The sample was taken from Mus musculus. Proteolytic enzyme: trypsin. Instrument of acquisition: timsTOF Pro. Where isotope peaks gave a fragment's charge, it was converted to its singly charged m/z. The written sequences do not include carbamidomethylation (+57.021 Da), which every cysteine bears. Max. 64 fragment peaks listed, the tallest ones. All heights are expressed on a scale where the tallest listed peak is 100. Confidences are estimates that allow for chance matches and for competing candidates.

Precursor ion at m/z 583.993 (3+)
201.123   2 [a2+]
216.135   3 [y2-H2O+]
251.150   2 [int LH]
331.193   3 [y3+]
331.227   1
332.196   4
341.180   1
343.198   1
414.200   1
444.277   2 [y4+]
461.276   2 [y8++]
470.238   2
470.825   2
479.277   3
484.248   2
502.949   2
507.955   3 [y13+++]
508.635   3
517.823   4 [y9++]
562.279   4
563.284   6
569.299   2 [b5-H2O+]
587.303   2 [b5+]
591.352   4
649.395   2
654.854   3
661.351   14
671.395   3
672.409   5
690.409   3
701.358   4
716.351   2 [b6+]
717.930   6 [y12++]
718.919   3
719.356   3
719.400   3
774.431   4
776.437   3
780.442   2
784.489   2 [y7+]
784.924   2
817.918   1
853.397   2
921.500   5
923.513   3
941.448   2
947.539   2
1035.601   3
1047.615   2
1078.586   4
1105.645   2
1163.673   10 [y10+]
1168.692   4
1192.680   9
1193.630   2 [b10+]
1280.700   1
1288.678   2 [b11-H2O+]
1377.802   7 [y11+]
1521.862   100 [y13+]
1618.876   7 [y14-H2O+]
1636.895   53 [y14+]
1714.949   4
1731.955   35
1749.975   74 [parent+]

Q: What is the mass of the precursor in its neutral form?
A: In daltons, 1748.957, from (m/z − 1.00728) × 3.

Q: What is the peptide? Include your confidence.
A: LDSGK[+86.0368]ELHINLIPSK
Match confidence: 0.90